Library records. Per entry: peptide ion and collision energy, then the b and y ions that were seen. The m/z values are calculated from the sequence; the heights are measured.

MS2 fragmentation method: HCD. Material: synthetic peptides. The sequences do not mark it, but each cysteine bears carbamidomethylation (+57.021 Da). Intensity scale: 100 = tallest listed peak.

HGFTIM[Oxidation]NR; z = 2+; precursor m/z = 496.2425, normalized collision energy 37
175.119; 18 <y1>
195.088; 100 <b2>
289.162; 6 <y2>
342.156; 16 <b3>
436.197; 4 <y3>
443.204; 6 <b4>
549.281; 4 <y4>
556.288; 4 <b5>
650.329; 11 <y5>
797.397; 12 <y6>
854.419; 29 <y7>

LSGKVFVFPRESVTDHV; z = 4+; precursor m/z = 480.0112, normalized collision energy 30
118.086; 4 <y1>
201.123; 8 <b2>
255.145; 19 <y2>
316.692; 1 <b6++>
370.172; 3 <y3>
386.240; 2 <b4>
471.220; 6 <y4>
471.736; 1 <y8++>
485.308; 4 <b5>
520.262; 38 <y9++>
553.967; 15 <y14+++>
572.974; 12 <y15+++>
593.796; 38 <y10++>
601.984; 100 <y16+++>
632.377; 8 <b6>
643.330; 25 <y11++>
657.320; 1 <y6>
674.375; 2 <b12++>
716.865; 67 <y12++>
731.445; 7 <b7>
766.399; 50 <y13++>
786.363; 4 <y7>
830.446; 2 <y14++>
1039.517; 3 <y9>
1186.585; 1 <y10>

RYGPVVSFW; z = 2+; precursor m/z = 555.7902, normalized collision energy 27
205.097; 86 <y1>
237.627; 1 <b4++>
287.161; 1 <b5++>
320.172; 1 <b2>
336.695; 3 <b6++>
352.166; 37 <y2>
377.193; 1 <b3>
380.211; 7 <b7++>
439.198; 6 <y3>
453.745; 1 <b8++>
474.246; 1 <b4>
538.266; 3 <y4>
573.314; 23 <b5>
672.383; 53 <b6>
734.387; 1 <y6>
759.415; 56 <b7>
791.409; 1 <y7>
906.483; 100 <b8>

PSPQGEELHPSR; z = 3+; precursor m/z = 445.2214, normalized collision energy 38
175.119; 18 <y1>
180.106; 1 <y3++>
185.092; 22 <b2>
248.635; 11 <y4++>
262.151; 5 <y2>
305.177; 3 <y5++>
359.204; 100 <y3>
369.698; 2 <y6++>
410.203; 1 <b4>
434.220; 2 <y7++>
462.730; 7 <y8++>
496.263; 27 <y4>
526.760; 3 <y9++>
575.286; 6 <y10++>
596.267; 1 <b6>
609.347; 13 <y5>
738.389; 10 <y6>
867.432; 5 <y7>
924.453; 36 <y8>
1052.512; 11 <y9>

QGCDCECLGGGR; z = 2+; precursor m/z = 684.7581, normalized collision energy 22
175.119; 4 <y1>
186.087; 4 <b2>
232.140; 11 <y2>
289.162; 25 <y3>
346.118; 6 <b3>
346.183; 100 <y4>
454.689; 3 <y8++>
459.267; 30 <y5>
461.145; 20 <b4>
512.203; 5 <y9++>
592.218; 22 <y10++>
619.298; 46 <y6>
620.729; 6 <y11++>
748.341; 33 <y7>
750.218; 11 <b6>
908.371; 28 <y8>
910.249; 3 <b7>
1023.398; 24 <y9>
1080.354; 3 <b9>
1137.376; 2 <b10>
1183.429; 8 <y10>
1240.450; 3 <y11>

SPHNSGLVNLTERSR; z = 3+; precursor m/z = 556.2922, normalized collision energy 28
175.119; 1 <y1>
185.092; 6 <b2>
209.630; 3 <y3++>
322.151; 4 <b3>
381.217; 1 <y6++>
436.194; 1 <b4>
438.238; 1 <y7++>
487.773; 1 <y8++>
544.315; 1 <y9++>
572.825; 10 <y10++>
616.341; 46 <y11++>
648.342; 1 <y5>
673.363; 100 <y12++>
741.892; 42 <y13++>

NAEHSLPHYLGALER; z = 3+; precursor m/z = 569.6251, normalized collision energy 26
175.119; 21 <y1>
186.087; 22 <b2>
315.130; 8 <b3>
411.229; 9 <y7++>
443.712; 100 <b8++>
525.244; 73 <b9++>
528.285; 34 <y9++>
545.304; 76 <y5>
581.786; 28 <b10++>
584.827; 8 <y10++>
628.343; 32 <y11++>
652.305; 21 <b6>
658.388; 81 <y6>
696.873; 58 <y12++>
749.358; 14 <b7>
761.394; 35 <y13++>
766.878; 13 <b14++>
821.452; 57 <y7>
1055.563; 20 <y9>

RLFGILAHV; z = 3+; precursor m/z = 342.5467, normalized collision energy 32
255.145; 74 <y2>
270.192; 28 <b2>
326.182; 37 <y3>
417.261; 19 <b3>
439.266; 30 <y4>
474.282; 100 <b4>

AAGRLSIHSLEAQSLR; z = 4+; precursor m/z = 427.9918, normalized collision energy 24
143.081; 5 <b2>
144.605; 1 <y2++>
175.119; 14 <y1>
188.121; 3 <y3++>
200.103; 3 <b3>
235.148; 1 <b5++>
252.150; 2 <y4++>
269.493; 1 <b8+++>
278.664; 1 <b6++>
287.669; 1 <y5++>
288.203; 14 <y2>
298.503; 1 <b9+++>
336.198; 1 <b10+++>
356.204; 1 <b4>
375.235; 88 <y3>
379.212; 7 <b11+++>
385.216; 1 <y10+++>
402.891; 1 <b12+++>
403.735; 11 <b8++>
447.251; 27 <b9++>
474.588; 1 <b14+++>
503.294; 17 <y4>
503.793; 18 <b10++>
512.283; 1 <b15+++>
520.778; 1 <y9++>
522.962; 11 <y14+++>
546.641; 12 <y15+++>
556.320; 3 <b6>
568.315; 100 <b11++>
574.331; 6 <y5>
577.320; 1 <y10++>
603.833; 56 <b12++>
667.862; 4 <b13++>
669.404; 5 <b7>
677.378; 1 <y12++>
703.373; 3 <y6>
711.378; 1 <b14++>
806.463; 4 <b8>
816.457; 1 <y7>
893.495; 1 <b9>
903.489; 1 <y8>
1006.579; 1 <b10>

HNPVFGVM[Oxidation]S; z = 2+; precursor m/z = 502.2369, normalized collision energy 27
252.109; 32 <b2>
253.085; 55 <y2>
298.153; 2 <b5++>
326.664; 13 <b6++>
349.162; 1 <b3>
352.154; 3 <y3>
376.198; 16 <b7++>
409.175; 3 <y4>
448.230; 16 <b4>
449.716; 6 <b8++>
556.244; 6 <y5>
595.299; 14 <b5>
652.320; 52 <b6>
751.389; 100 <b7>
898.424; 3 <b8>

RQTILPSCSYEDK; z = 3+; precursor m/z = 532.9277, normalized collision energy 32
147.113; 6 <y1>
193.611; 1 <b3++>
250.153; 3 <b4++>
262.140; 14 <y2>
285.167; 6 <b2>
306.695; 1 <b5++>
355.221; 1 <b6++>
386.215; 34 <b3>
391.182; 6 <y3>
398.737; 1 <b7++>
401.158; 1 <y6++>
493.200; 41 <y8++>
499.299; 100 <b4>
549.742; 1 <y9++>
554.246; 9 <y4>
612.383; 81 <b5>
641.278; 15 <y5>
796.468; 2 <b7>
801.308; 16 <y6>
888.340; 26 <y7>
985.393; 40 <y8>
1043.530; 1 <b9>
1098.477; 2 <y9>

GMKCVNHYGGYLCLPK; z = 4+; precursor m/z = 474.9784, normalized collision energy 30
147.113; 18 <y1>
189.069; 5 <b2>
244.166; 100 <y2>
259.144; 8 <y4++>
315.686; 5 <y5++>
357.250; 22 <y3>
414.186; 8 <b7++>
477.195; 2 <b4>
495.718; 6 <b8++>
517.280; 75 <y4>
524.229; 8 <b9++>
552.739; 46 <b10++>
576.263; 2 <b5>
630.364; 14 <y5>
634.271; 44 <b11++>
690.813; 8 <b12++>
827.365; 7 <b7>
827.370; 7 <b14++>
990.428; 1 <b8>
1104.471; 6 <b10>

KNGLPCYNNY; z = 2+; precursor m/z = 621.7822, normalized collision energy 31
182.081; 37 <y1>
243.145; 25 <b2>
255.655; 2 <b5++>
296.124; 35 <y2>
335.671; 2 <b6++>
410.167; 8 <y3>
413.251; 100 <b4>
510.303; 14 <b5>
573.230; 11 <y4>
670.334; 51 <b6>
733.261; 6 <y5>
830.314; 91 <y6>
833.397; 34 <b7>
947.440; 39 <b8>
1061.483; 18 <b9>